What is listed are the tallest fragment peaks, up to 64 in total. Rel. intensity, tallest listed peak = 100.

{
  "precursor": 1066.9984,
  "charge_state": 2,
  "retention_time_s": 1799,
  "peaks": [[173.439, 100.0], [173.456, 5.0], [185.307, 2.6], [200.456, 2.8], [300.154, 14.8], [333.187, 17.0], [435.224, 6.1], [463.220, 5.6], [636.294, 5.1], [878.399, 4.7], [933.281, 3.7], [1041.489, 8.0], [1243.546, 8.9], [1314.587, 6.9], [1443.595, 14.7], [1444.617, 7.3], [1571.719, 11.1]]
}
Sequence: AIDYVKEASDYIETSDGTR
How sure: 99%
Share of listed intensity explained: 44%
Cleavages seen: 9 of 18
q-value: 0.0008
Taxon: Clostridioides difficile
Measured neutral mass: 2131.982 Da
Stretches of unproven order: A1-D3, S9-D10, Y11-E13, T14-D16, G17-R19
Ion assignments: b3 = 300.154, y3 = 333.187, a4 = 435.224, b4 = 463.220, y6 = 636.294, y9 = 1041.489, y11 = 1243.546, y12 = 1314.587, y13 = 1443.595, y14 = 1571.719

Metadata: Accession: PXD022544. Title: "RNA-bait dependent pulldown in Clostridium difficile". Sample organism: Clostridioides difficile 630. Bait RNAs coupled to adaptor-biotin streptavidin Dynabeads M-270; lysate applied, washed, eluted with LDS sample buffer; LC-MS/MS on Orbitrap Fusion. The sample: strain: 630; material: cell lysate; extract: RNA-bait pull-down eluate (streptavidin beads). The digest was prepared with trypsin. Fragment spectra were generated by HCD and measured on Orbitrap Fusion.